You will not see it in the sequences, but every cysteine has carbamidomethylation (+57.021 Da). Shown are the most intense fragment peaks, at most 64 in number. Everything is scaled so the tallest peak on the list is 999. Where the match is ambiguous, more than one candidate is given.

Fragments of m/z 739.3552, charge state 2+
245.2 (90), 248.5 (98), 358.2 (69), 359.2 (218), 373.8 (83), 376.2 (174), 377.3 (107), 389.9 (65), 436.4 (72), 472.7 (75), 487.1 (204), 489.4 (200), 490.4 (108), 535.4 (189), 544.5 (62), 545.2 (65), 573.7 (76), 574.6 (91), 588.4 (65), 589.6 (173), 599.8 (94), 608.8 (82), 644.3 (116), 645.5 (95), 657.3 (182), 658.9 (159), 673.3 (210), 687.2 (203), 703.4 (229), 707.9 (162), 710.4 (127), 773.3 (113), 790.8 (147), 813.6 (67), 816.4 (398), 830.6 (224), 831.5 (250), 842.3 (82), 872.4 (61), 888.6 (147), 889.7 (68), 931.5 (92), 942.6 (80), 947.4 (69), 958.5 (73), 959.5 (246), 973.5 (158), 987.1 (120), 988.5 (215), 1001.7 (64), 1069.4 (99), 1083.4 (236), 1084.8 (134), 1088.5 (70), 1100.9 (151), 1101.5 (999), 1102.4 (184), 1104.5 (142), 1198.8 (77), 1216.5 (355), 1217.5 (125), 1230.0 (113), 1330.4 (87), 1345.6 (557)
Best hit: YPIISIEDGLDEN [99%]
PTMs: none
Elemental formula: C65H100N14O25
Monoisotopic mass: 1476.6984 Da
Precursor mass error: -1.7 ppm
Matched intensity: 37%
Protein: Enolase (eno, P37869)
Protein positions: 281-293
Taxon: Bacillus subtilis
Measured neutral mass: 1476.696 Da
Residues whose order the peaks leave open: Y1-P2, S5-I6
Ion assignments: {"b4": 487.1, "b6": 687.2, "b7": 816.4, "b8": 931.5, "b9": 988.5, "b10-H2O": 1083.4, "b10": 1101.5, "b10 iso1": 1102.4, "y10": 1104.5, "b11": 1216.5, "y11": 1217.5, "b12": 1345.6}

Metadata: Source species: Bacillus subtilis subsp. subtilis str. 168. The sample: strain: 168; material: cells; medium: LB; extract: anti-FLAG affinity pull-down, in-gel tryptic digest. The proteins underwent trypsin digestion. Spectrometer: Q Exactive Plus. Fragment tolerance: 0.5 m/z.